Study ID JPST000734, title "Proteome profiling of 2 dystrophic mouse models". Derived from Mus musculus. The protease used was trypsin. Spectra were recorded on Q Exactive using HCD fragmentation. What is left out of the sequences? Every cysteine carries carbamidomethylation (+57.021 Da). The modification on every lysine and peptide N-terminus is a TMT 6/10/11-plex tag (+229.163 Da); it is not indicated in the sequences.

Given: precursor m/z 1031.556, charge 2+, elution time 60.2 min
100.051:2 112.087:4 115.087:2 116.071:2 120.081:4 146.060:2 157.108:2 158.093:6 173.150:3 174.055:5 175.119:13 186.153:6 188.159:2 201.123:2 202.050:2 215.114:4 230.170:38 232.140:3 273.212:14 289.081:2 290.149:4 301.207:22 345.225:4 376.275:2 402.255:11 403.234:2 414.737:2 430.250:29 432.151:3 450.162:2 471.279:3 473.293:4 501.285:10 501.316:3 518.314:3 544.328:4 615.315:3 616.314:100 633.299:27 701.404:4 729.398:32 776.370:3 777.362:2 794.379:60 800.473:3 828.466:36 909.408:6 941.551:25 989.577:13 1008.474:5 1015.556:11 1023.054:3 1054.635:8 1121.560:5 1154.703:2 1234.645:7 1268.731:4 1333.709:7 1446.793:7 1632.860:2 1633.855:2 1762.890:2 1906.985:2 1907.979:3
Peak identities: 175.119 = y1 | 232.140 = y2 | 345.225 = y3 | 794.379 = y7 | 909.408 = y8 | 1008.474 = y9 | 1121.560 = y10 | 1234.645 = y11 | 1333.709 = y12 | 1446.793 = y13 | 1632.860 = y15 | 301.207 = b1 | 430.250 = b2 | 501.285 = b3 | 616.314 = b4 | 729.398 = b5 | 828.466 = b6 | 941.551 = b7 | 1054.635 = b8 | 1268.731 = b10 | 157.108 = y1-H2O | 158.093 = y1-NH3 | 215.114 = y2-NH3 | 633.299 = y5-NH3 | 776.370 = y7-H2O | 273.212 = a1 | 402.255 = a2 | 473.293 = a3 | 701.404 = a5 | 800.473 = a6 | 201.123 = int SI | 450.162 = int GSW[Dioxidation]S | 112.087 = imm. R-NH3 | 230.170 = tag ion | 1633.855 = y15 13C
Candidate sequences:
#1 AEADIVLLVDGSW[Dioxidation]SIGR [highly likely, 85%]
Modified residues: dioxidation on W13; Chemical formula: C88[13C]4H149N22[15N]O30; Bonds covered: 13 of 16; Protein match: Collagen alpha-1(XII) chain (Col12a1, Q60847); Species: Mus musculus; Residues the ladder does not order: G11-S14